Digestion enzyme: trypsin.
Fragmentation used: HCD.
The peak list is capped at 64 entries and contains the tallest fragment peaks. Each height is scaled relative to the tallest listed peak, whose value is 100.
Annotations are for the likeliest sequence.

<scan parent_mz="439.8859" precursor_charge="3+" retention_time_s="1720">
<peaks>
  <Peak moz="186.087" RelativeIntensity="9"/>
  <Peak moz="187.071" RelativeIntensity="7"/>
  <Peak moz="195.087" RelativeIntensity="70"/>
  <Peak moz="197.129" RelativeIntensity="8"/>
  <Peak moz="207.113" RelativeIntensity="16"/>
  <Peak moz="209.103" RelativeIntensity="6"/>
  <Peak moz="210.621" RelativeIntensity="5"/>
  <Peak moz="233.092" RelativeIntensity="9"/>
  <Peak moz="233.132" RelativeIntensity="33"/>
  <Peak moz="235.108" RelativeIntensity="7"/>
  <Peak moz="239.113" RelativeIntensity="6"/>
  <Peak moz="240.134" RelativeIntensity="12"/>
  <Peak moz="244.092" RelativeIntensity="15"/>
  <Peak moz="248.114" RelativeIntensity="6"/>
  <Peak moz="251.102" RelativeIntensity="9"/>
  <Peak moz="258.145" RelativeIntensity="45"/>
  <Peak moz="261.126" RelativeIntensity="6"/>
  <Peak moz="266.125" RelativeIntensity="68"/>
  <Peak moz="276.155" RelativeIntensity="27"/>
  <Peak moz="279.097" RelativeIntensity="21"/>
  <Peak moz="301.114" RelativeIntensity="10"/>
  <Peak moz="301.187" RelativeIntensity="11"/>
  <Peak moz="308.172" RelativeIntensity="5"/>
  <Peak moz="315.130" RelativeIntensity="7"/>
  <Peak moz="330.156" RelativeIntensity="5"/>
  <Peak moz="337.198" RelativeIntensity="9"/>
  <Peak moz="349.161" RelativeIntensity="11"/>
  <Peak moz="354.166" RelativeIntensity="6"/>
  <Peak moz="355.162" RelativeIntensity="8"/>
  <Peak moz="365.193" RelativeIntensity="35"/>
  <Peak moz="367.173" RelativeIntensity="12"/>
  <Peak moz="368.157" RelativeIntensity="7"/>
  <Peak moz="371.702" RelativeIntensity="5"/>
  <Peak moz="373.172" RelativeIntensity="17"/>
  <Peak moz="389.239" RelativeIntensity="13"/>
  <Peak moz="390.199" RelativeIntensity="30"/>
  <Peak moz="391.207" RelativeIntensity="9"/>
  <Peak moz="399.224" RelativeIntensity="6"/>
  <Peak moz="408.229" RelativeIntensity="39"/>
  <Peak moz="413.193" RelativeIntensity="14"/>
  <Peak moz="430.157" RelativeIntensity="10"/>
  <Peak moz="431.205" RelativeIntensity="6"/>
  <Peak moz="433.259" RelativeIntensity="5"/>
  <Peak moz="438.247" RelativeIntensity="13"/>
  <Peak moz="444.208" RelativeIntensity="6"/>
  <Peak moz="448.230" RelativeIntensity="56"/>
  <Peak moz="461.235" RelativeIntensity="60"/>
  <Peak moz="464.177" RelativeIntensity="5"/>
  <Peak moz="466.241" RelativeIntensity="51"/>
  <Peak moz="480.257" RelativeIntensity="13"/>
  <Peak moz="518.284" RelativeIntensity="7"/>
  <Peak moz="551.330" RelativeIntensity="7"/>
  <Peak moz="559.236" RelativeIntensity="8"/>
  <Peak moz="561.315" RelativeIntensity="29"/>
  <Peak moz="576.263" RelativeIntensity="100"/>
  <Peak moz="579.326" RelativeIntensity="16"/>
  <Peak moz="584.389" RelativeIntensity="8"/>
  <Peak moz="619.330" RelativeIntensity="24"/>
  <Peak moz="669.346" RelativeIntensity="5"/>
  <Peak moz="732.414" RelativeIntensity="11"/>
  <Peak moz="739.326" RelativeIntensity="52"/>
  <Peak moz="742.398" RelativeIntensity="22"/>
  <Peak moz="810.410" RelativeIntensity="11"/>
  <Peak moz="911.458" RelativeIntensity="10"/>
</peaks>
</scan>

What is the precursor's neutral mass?
Applying (m/z − 1.00728) × 3 yields 1316.636 Da.

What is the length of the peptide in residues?
It has 12 residues.

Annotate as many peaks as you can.
276.155,y2 +EK
390.199,y3 +N
461.235,y4 +A
576.263,y5 +D
739.326,y6 +Y
195.087,b2 +GH
266.125,b3 +A
365.193,b4 +V
466.241,b5 +T
579.326,b6 +I
258.145,y2-18
373.172,y3-17
444.208,y4-17
559.236,y5-17
248.114,b3-18
448.230,b5-18
561.315,b6-18
337.198,a4
438.247,a5
551.330,a6
186.087,int AN
187.071,int DA
209.103,int HA
244.092,int NE
251.102,int YD-28
279.097,int YD
301.114,int DAN
308.172,int HAV
315.130,int ANE
430.157,int DANE
464.177,int YDAN

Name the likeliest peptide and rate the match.
GHAVTIYDANEK
Conf.: almost certain, 99%